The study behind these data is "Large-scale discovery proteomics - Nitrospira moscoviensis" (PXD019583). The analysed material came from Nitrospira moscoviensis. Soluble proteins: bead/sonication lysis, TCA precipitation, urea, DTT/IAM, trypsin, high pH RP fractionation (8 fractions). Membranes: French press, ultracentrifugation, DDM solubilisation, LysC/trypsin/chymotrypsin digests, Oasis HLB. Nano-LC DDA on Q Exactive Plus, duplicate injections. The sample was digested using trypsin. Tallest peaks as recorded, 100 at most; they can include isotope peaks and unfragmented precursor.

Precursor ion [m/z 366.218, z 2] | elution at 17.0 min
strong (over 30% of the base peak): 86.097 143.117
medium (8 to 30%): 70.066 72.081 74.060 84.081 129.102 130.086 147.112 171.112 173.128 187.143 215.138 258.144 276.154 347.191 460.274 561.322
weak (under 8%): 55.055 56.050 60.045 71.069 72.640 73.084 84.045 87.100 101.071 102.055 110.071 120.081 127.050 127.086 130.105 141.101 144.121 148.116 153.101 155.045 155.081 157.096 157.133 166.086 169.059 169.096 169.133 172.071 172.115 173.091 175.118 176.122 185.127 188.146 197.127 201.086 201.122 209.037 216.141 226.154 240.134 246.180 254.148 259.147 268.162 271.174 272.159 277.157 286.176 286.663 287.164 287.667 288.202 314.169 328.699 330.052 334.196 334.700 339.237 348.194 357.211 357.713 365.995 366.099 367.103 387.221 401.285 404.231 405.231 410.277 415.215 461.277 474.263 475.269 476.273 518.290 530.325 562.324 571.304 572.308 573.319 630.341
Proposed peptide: GLTLAEK - 0.99
Molecular formula: C32H58N8O11
Share of listed intensity explained: 73%
Bonds covered: 5 of 6
Protein's organism: Nitrospira moscoviensis
Order not shown by the fragments: G1-L2
Ion assignments: 147.112 [y1 +K]; 276.154 [y2 +E]; 347.191 [y3 +A]; 460.274 [y4 +L]; 561.322 [y5 +T]; 171.112 [b2 +GL]; 272.159 [b3 +T]; 129.102 [y1-H2O]; 130.086 [y1-NH3]; 258.144 [y2-H2O]; 328.699 [y6-H2O^2+]; 153.101 [b2-H2O]; 254.148 [b3-H2O]; 143.117 [a2]; 357.211 [precursor-H2O^2+]; 157.133 [int(LA-CO)]; 173.091 [int(AE-CO)]; 185.127 [int(LA)]; 187.143 [int(LT-CO)]; 197.127 [int(LT-H2O)]; 201.086 [int(AE)]; 215.138 [int(LT)]; 268.162 [int(TLA-H2O)]; 286.176 [int(TLA)]; 314.169 [int(LAE)]; 415.215 [int(TLAE)]; 74.060 [immonium T]; 84.045 [immonium E-H2O]; 84.081 [immonium K-NH3]; 86.097 [immonium L/I]; 102.055 [immonium E]; 87.100 [immonium L/I M+1]; 130.105 [y1-H2O M+1]; 144.121 [a2 M+1]; 148.116 [y1 M+1]; 172.115 [b2 M+1]; 188.146 [int(LT-CO) M+1]; 216.141 [int(LT) M+1]; 259.147 [y2-H2O M+1]; 277.157 [y2 M+1]; 348.194 [y3 M+1]; 357.713 [precursor-H2O^2+ M+1]; 461.277 [y4 M+1]; 562.324 [y5 M+1]